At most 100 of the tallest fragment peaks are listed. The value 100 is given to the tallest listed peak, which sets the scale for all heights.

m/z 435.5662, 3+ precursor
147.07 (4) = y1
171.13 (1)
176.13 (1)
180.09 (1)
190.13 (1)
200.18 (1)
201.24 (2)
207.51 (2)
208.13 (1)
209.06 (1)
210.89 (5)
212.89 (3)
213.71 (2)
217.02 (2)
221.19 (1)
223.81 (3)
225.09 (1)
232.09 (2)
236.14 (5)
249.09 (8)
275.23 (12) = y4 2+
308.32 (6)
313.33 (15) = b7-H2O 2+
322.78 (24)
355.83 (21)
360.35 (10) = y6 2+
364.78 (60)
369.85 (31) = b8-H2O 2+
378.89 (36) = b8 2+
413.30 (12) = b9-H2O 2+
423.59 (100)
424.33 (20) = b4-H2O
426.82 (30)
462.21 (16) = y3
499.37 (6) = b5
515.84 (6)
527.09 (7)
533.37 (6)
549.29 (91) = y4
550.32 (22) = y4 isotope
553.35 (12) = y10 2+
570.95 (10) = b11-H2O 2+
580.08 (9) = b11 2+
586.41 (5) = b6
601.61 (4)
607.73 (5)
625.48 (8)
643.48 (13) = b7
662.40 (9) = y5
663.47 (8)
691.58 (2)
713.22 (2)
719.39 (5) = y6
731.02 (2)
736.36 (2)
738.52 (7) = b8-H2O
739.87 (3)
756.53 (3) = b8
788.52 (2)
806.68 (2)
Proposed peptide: AKEIGSGLSWEK (prob. 0.99)
Elemental formula: C58H93N15O19 | Bond coverage: 7 of 11 | Order not shown by the fragments: A1-K2, E3-G5, W10-E11

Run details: Sample from Populus tremula x Populus alba. Leaf extract chitin magnetic-bead pull-down, SDS-PAGE, excised gel region in-gel trypsin digest, C18 stage tip; nanoLC on Acclaim PepMap RSLC, Orbitrap Velos Pro, data-dependent top15 CID in ion trap (MaxQuant peak lists). Sample conditions: strain: INRA 717-1B4; material: leaf; extract: chitin bead affinity pull-down, SDS-PAGE gel slice in-gel tryptic digest. The proteins underwent trypsin digestion. Instrument of acquisition: LTQ Orbitrap Velos. The fragment scans are low resolution (about ±0.5 m/z).